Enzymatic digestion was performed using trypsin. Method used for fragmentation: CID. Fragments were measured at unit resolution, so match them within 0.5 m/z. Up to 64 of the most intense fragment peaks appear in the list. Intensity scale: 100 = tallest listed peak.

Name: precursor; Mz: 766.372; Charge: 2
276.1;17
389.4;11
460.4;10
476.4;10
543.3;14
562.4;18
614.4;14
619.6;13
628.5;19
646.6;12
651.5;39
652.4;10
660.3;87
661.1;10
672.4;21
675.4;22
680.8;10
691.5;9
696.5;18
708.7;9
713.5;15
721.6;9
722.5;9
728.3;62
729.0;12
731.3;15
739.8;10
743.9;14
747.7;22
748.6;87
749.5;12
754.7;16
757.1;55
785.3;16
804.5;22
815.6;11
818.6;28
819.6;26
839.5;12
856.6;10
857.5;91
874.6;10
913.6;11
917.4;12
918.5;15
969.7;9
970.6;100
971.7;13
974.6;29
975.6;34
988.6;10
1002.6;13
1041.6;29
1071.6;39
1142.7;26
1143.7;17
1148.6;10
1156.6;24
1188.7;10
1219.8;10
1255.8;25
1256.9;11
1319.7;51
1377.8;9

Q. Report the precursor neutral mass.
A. A neutral mass of 1530.729 Da follows from (m/z − 1.00728) × 2.

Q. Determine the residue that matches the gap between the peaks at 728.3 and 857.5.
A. Gap of 129.2 observed, consistent with residue mass 129.0 for glutamate (E).

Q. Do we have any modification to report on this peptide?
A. Yes, namely a heavy SILAC label on K13.

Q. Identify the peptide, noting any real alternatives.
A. LVYDALENDDTQK(+8) (99%)

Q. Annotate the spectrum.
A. b5 at 562.4, y5 at 614.4, y11-H2O++ at 651.5, y11++ at 660.3, b6 at 675.4, y6 at 728.3, precursor-H2O++ at 757.1, b7 at 804.5, y7 at 857.5, b8 at 918.5, y8 at 970.6, y8 13C at 971.7, y9 at 1041.6, b10 at 1148.6, y10 at 1156.6, y11 at 1319.7, b12 at 1377.8

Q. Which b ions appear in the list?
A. b5, b6, b7, b8, b10 and b12.

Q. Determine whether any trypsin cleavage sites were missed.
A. Zero.

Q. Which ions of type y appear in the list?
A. y5, y6, y7, y8, y9, y10 and y11.